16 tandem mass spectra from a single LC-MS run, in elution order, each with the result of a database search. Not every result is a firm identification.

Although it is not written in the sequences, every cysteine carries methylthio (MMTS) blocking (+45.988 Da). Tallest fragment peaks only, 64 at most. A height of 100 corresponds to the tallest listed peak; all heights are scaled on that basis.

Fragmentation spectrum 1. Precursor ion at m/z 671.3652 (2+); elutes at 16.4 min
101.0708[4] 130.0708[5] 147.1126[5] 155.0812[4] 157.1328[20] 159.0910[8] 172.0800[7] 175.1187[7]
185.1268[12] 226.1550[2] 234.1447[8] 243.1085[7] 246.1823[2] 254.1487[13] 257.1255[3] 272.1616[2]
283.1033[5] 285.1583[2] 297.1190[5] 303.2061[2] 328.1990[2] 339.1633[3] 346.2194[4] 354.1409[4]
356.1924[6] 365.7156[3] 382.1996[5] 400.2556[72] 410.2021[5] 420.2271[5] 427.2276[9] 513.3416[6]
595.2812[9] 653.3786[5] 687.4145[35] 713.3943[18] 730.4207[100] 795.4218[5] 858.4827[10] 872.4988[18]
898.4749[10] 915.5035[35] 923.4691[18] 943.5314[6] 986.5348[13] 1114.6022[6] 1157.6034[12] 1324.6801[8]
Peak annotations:
mz,ion
101.07,imm Q
157.13,a2
175.12,y1
185.13,b2
243.11,int(GNA)
257.13,int(AGQ)
328.20,a4
339.16,b4-NH3
346.22,y2
356.19,b4
365.72,y6++
410.20,b5-NH3
427.23,b5
595.28,b7-NH3
713.39,y6-NH3
730.42,y6
858.48,y7
898.47,y8-NH3
915.50,y8
986.53,y9
1157.60,y11
Leading candidate: ALGNAGQPSSIK(+43.01)R, 90%
Explained intensity: 53%

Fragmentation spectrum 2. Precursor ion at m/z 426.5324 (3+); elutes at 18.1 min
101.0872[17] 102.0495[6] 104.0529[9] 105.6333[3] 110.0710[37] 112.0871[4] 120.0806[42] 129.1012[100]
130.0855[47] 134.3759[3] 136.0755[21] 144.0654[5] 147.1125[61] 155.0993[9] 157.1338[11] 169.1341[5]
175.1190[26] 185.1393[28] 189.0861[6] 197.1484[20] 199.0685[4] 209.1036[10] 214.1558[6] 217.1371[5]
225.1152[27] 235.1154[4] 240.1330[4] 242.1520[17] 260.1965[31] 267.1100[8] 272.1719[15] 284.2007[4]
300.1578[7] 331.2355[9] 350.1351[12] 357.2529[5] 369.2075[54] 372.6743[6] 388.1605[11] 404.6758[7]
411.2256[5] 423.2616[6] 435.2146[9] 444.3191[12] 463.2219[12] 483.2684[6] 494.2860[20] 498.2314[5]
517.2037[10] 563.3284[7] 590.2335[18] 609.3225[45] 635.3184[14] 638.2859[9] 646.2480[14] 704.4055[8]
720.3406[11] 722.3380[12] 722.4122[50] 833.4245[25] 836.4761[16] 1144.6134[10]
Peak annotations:
mz,ion
110.07,imm H
112.09,imm R-NH3
120.08,imm F
136.08,imm Y
175.12,y1
272.17,y2
388.16,b3
483.27,y4
517.20,b4
646.25,b5
Leading candidate: SYHEEFNPPR as its M+2 isotope, 80%; other, 20%

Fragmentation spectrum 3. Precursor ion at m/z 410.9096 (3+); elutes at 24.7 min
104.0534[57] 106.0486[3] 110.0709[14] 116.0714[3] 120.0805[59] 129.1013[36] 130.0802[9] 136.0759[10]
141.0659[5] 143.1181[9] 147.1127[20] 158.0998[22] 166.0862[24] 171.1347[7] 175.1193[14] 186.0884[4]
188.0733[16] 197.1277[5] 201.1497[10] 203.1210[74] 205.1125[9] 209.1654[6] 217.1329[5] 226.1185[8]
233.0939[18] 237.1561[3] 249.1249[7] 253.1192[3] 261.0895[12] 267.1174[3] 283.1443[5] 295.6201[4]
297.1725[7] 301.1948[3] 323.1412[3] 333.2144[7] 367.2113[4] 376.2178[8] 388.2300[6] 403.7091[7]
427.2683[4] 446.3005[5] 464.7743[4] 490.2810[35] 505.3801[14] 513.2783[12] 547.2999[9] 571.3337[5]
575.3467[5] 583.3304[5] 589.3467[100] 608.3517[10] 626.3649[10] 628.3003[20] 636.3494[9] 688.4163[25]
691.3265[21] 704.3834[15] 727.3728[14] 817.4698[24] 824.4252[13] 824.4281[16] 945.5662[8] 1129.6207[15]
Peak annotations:
mz,ion
129.10,y1-H2O
143.12,a2
147.11,y1
333.21,y3
446.30,y4
464.77,y8-NH3++
575.35,y5
704.38,y6
817.47,y7
945.57,y8
Leading candidate: VANKLEELSVK as its M+1 isotope, 90%
Explained intensity: 14%

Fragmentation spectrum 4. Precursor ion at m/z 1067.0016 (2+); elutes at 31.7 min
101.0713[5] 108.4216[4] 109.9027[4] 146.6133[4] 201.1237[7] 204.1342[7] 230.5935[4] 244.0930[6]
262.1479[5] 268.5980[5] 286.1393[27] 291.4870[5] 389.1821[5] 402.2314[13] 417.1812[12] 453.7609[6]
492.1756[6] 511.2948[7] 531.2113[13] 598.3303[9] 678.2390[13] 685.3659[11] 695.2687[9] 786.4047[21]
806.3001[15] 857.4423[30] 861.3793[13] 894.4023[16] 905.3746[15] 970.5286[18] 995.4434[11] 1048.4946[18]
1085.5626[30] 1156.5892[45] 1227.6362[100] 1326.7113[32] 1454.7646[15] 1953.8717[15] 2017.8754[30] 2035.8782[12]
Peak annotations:
mz,ion
101.07,imm Q
244.09,int(DQ)
492.18,int(QDTM(+15.99))
511.29,y4
531.21,b5
598.33,y5
678.24,b6
685.37,y6
786.40,y7
806.30,b7
857.44,y8
905.37,b8
970.53,y9
1085.56,y10
1156.59,y11
1227.64,y12
1326.71,y13
1454.76,y14
Leading candidate: ADQDTM(+15.99)QVAADIATSSHVQK as its M+1 isotope, 99%
Explained intensity: 63%

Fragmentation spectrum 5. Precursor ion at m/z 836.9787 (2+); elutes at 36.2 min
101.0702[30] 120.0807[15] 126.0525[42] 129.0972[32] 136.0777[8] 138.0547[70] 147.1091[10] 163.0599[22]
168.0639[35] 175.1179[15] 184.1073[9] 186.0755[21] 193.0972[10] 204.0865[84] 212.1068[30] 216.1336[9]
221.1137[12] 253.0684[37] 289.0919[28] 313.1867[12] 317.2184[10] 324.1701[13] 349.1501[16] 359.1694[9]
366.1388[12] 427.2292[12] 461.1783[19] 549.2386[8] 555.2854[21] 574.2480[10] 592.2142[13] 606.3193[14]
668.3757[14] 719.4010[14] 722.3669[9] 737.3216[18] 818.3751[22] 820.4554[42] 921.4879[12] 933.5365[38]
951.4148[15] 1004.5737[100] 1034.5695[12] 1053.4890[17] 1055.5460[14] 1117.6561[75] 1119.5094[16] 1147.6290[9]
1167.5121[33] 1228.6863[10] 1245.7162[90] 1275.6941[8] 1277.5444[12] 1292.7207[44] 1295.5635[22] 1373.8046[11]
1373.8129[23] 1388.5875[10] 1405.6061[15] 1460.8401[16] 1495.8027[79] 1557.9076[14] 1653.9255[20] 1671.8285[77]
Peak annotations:
mz,ion
101.07,imm Q
175.12,y1
184.11,a2
212.11,b2
313.19,int(PSK)
427.23,b4
555.29,b5
606.32,y6
668.38,b6
719.40,y7
820.46,y8
933.54,y9
1004.57,y10
1117.66,y11
1228.69,y12-NH3
1245.72,y12
1292.72,b13-NH3
1373.81,y13
1460.84,y14
1557.91,y15
Leading candidate: NPSKQIAITLAATSTR as its M+1 isotope, 99%
Explained intensity: 39%

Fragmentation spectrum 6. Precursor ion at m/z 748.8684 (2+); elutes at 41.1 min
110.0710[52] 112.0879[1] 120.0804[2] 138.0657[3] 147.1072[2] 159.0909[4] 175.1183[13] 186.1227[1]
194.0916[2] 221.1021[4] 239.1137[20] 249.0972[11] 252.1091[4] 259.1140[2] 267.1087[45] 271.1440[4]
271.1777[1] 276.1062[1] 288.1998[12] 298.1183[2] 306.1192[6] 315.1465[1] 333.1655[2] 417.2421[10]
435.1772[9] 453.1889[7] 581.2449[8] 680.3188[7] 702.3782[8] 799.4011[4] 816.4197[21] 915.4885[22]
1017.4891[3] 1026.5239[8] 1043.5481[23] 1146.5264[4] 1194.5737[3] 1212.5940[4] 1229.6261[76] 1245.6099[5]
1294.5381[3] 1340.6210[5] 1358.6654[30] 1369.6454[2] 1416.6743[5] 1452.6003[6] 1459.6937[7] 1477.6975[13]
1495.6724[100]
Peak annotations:
mz,ion
110.07,imm H
112.09,imm R-NH3
159.09,imm W
175.12,y1
239.11,a2
249.10,b2-H2O
267.11,b2
271.18,y2-NH3
288.20,y2
315.15,int(WQ)
417.24,y3
435.18,b3-H2O
453.19,b3
581.24,b4
680.32,b5
702.38,y6
799.40,y7-NH3
816.42,y7
915.49,y8
1026.52,y9-NH3
1043.55,y9
1212.59,y10-NH3
1229.63,y10
1358.67,y11
Leading candidate: HEWQVNGLDEIR as its M+1 isotope, 99%
Explained intensity: 68%

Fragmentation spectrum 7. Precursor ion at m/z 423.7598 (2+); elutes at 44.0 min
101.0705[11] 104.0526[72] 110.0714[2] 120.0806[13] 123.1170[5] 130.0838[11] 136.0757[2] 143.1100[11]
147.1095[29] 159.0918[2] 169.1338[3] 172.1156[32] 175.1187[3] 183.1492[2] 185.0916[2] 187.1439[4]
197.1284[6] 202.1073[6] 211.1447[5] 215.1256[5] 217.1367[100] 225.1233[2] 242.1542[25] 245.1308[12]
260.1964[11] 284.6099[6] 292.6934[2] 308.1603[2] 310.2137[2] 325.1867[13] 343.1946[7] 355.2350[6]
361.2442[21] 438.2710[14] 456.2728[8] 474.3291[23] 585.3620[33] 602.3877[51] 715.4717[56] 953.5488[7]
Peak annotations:
mz,ion
101.07,imm Q
104.05,imm M
130.08,y1-NH3
217.14,a2
245.13,b2
260.20,y2
292.69,y5-H2O++
325.19,int(QLT-H2O)
343.19,int(QLT)
355.24,int(LQL)
361.24,y3
474.33,y4
585.36,y5-NH3
602.39,y5
715.47,y6
Leading candidate: MLQLTIK, 99%
Explained intensity: 68%

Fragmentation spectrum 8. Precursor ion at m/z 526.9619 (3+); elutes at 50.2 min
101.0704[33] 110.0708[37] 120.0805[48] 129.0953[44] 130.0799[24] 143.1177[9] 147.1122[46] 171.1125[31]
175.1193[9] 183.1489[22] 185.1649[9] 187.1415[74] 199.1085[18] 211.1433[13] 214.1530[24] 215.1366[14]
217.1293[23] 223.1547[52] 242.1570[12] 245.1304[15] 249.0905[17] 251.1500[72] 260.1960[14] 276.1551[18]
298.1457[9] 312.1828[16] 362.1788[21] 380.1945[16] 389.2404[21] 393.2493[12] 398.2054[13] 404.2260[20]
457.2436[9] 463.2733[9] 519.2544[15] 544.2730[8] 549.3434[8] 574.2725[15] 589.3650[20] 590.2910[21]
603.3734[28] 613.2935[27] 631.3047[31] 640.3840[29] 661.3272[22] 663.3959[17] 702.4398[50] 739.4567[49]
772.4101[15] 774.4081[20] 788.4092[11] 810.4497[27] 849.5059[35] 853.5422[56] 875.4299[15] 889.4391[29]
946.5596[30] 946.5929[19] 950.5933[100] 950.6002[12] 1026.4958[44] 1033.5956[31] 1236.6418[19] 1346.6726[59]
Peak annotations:
mz,ion
101.07,imm Q
120.08,imm F
147.11,y1
187.14,y3++
260.20,y2
457.24,b4
544.27,b5
603.37,y5
613.29,b6-H2O
631.30,b6
702.44,y6
849.51,y7
875.43,b8
946.56,y8
1033.60,y9
Leading candidate: KEAQSSPFVETLLK as its M+2 isotope, 99%
Explained intensity: 28%

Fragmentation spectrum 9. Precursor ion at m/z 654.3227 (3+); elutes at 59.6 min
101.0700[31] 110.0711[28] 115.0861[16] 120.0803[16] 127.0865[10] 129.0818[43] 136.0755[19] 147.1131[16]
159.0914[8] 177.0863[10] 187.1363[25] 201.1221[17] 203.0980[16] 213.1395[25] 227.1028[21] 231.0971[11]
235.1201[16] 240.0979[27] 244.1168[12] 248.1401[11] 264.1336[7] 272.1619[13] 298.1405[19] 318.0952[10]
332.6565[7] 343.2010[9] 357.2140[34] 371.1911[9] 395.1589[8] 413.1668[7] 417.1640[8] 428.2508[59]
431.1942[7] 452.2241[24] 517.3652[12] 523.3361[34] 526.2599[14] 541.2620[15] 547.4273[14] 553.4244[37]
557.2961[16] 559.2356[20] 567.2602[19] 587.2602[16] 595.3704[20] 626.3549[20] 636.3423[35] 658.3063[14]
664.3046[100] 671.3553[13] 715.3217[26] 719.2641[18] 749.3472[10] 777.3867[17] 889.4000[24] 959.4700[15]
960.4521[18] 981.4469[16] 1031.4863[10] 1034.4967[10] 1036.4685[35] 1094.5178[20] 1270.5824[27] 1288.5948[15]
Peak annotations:
mz,ion
101.07,imm Q
136.08,imm Y
318.10,b3
332.66,y5++
371.19,int(IEQ)
417.16,b4
452.22,y3
559.24,b6
567.26,y4
658.31,b7
664.30,y5
715.32,b8
777.39,y6
1034.50,y8
Leading candidate: CPAVAAVGPIEQLPDYNR as its M+2 isotope, 99%
Explained intensity: 25%

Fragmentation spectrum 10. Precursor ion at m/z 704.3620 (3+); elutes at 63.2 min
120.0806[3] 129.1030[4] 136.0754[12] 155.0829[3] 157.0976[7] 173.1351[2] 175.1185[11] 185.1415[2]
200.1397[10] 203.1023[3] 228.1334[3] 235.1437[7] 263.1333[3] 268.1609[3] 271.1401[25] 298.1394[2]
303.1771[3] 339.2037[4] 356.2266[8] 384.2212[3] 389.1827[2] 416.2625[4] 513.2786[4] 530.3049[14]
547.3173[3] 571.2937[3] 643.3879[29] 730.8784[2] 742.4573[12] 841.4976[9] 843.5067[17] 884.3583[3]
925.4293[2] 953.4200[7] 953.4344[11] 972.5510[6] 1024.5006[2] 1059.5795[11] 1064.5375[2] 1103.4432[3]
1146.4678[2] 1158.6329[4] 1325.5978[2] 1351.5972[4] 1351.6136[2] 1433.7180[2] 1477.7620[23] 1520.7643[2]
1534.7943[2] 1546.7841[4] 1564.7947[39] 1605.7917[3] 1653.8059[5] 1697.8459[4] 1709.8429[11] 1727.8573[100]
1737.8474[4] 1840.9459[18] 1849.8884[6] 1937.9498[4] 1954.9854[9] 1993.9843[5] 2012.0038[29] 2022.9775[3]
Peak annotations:
mz,ion
129.10,a2
136.08,imm Y
157.10,b2
175.12,y1
200.14,int(NI-CO)
228.13,int(NI)
271.14,b3
303.18,y2
356.23,a4
384.22,b4
416.26,y3
513.28,y4-NH3
530.30,y4
643.39,y5
730.88,y13-NH3++
742.46,y6
843.51,y7
953.43,b9
972.55,y8
1059.58,y9
1351.61,b13-H2O
1477.76,y13
1546.78,y14-H2O
1564.79,y14
1709.84,y15-H2O
1727.86,y15
1840.95,y16
1937.95,y17-NH3
1954.99,y17
1993.98,y18-H2O
2012.00,y18
Leading candidate: VGNIYSPAEVSETVINIQR and a sodium ion in place of a proton (+21.982 Da), position not fixed by the fragments, 90%

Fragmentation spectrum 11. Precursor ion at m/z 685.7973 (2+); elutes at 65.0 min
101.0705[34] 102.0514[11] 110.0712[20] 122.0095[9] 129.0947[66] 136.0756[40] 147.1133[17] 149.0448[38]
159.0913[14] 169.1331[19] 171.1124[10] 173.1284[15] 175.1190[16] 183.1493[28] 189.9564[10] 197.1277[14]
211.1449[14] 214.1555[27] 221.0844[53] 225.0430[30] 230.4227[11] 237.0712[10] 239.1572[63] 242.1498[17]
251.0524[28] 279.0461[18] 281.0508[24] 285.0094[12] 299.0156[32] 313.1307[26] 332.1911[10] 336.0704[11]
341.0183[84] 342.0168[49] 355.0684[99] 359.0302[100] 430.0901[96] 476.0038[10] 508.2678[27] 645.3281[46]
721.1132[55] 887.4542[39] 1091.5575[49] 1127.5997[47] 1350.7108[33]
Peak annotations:
mz,ion
110.07,imm H
122.01,a1
159.09,imm W
175.12,y1
251.05,a2
279.05,b2
336.07,b3
508.27,y3
645.33,y4
887.45,y6
1091.56,y8
Leading candidate: CEGFELHFWR as its M+1 isotope, 99%
Explained intensity: 19%

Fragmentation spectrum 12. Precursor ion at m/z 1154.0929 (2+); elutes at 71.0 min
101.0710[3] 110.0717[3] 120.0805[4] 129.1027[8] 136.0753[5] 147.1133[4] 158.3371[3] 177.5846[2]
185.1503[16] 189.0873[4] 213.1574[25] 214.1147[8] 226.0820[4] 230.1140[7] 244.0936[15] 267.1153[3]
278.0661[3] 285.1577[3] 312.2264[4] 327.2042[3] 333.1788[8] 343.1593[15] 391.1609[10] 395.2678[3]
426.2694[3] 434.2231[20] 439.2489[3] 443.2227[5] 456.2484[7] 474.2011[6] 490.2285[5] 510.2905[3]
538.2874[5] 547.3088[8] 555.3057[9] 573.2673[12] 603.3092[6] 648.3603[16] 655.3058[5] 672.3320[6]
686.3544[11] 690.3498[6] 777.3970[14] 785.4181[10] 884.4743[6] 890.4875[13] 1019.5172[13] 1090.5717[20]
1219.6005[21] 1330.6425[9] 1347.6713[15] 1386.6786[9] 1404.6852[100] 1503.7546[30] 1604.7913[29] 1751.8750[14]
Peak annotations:
mz,ion
101.07,imm Q
120.08,imm F
129.10,y1-H2O
147.11,y1
213.16,b2
226.08,int(NE-H2O)
244.09,int(NE)
285.16,int(VGQ)
312.23,b3
327.20,int(LVN)
333.18,y3
343.16,int(VNE)
391.16,int(NEF)
426.27,b4
434.22,y4
456.25,int(LVNE)
490.23,int(VNEF)
538.29,b5-NH3
547.31,y5
555.31,b5
648.36,y6
777.40,y7
785.42,b7-H2O
884.47,b8-H2O
890.49,y8
1019.52,y9
1090.57,y10
1219.60,y11
1330.64,y12-NH3
1347.67,y12
1386.68,y13-H2O
1404.69,y13
1503.75,y14
1604.79,y15
1751.88,y16
Leading candidate: VLVNEFTVGQEAELETITGEK as its M+1 isotope, 99%
Explained intensity: 80%

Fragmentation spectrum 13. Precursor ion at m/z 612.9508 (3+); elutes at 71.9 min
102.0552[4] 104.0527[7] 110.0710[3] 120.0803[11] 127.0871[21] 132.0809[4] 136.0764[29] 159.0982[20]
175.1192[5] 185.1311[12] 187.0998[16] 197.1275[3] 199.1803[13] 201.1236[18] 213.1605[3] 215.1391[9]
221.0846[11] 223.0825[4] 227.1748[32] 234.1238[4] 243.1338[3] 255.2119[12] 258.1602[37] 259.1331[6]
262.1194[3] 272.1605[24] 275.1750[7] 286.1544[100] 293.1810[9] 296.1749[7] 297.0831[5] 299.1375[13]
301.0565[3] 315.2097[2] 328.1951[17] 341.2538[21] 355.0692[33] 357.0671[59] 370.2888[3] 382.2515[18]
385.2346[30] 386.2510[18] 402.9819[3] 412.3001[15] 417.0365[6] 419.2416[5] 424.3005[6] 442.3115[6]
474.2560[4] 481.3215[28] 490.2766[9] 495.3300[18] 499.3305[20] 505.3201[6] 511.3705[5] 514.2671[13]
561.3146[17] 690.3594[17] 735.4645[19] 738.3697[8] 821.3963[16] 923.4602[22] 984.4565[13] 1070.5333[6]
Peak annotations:
mz,ion
102.06,imm E
104.05,imm M
120.08,imm F
136.08,imm Y
175.12,y1
234.12,a2
262.12,b2
419.24,y3
490.28,y4
561.31,y5
690.36,y6
821.40,y7
984.46,y8
Leading candidate: NFEGQYLYMEAAFPR as its M+1 isotope, 85%; other, 15%
Explained intensity: 15%

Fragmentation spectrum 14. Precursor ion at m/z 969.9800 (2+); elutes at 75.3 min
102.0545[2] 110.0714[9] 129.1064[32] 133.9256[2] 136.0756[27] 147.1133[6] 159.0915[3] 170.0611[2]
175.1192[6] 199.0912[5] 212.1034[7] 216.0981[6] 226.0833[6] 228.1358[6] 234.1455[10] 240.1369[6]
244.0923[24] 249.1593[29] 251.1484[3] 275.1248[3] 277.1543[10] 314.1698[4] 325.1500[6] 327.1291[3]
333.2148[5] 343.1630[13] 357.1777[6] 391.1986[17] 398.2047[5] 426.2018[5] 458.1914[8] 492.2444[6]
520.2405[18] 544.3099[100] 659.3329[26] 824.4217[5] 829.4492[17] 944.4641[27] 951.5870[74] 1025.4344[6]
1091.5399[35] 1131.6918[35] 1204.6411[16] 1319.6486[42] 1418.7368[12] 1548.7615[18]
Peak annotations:
mz,ion
102.05,imm E
136.08,imm Y
147.11,y1
212.10,int(PN)
216.10,int(NE-CO)
226.08,int(NE-H2O)
228.14,int(LN)
234.15,y2
244.09,int(NE)
249.16,a2
277.15,b2
325.15,int(NEV-H2O)
327.13,int(DPN)
333.21,y3
343.16,int(NEV)
357.18,int(LNE)
391.20,b3
398.20,int(PNVS)
426.20,int(VDPN)
458.19,int(NEVD)
492.24,a4
520.24,b4
544.31,y5
659.33,y6
829.45,y8
944.46,y9
1091.54,y10
1319.65,y12
1418.74,y13
Leading candidate: YLNEVDLFDAVDPNVSK as its M+1 isotope, 99%
Explained intensity: 68%

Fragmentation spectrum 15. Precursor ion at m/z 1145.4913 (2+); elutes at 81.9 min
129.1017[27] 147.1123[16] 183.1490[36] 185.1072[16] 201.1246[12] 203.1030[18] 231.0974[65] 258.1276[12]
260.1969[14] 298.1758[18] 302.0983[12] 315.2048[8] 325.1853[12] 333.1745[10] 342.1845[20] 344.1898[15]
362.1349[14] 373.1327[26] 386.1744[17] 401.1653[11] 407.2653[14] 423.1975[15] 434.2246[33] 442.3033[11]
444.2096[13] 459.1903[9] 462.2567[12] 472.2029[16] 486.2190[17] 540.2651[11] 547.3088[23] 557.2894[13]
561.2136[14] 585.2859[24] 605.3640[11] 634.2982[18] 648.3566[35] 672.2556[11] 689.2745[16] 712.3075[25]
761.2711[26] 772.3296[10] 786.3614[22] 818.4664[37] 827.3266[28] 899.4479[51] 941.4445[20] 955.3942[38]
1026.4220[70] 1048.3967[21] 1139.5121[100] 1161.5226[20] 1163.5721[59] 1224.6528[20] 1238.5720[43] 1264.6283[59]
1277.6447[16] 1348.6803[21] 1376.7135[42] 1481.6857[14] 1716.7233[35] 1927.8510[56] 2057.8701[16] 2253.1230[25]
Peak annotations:
mz,ion
129.10,y1-H2O
147.11,y1
203.10,a2
231.10,b2
260.20,y2
298.18,int(PIS)
342.18,int(MPI)
362.13,b3
459.19,b4
462.26,y4
561.21,int(PISCN)
689.27,int(PISCNQ)
712.31,y6
827.33,y7
955.39,y8
1026.42,y9
1139.51,y10
1238.57,y11
1716.72,y15
2057.87,y18
Leading candidate: TEMPISCNQVLAQDCTSDLK as its M+2 isotope, 98%
Explained intensity: 38%

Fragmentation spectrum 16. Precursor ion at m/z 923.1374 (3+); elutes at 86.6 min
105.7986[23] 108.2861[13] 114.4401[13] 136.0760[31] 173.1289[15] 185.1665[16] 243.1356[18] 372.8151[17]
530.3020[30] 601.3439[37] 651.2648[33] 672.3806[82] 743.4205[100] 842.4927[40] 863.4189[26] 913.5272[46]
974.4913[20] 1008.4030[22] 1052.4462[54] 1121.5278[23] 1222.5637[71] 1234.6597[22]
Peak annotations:
mz,ion
136.08,imm Y
185.17,a2
243.14,int(EI)
530.30,y5
601.34,y6
651.26,int(PTCVGF)
672.38,y7
743.42,y8
842.49,y9
863.42,b8
913.53,y10
1234.66,y13
Leading candidate: IVPTCVGFPMEISLYSAAVAAAAANVR, 90%
Explained intensity: 64%

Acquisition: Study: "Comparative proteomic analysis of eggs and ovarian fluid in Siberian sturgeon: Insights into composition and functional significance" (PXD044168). Sample origin: Acipenser baerii. The enzyme used for digestion was trypsin. The measurements were made on Orbitrap Exploris 480.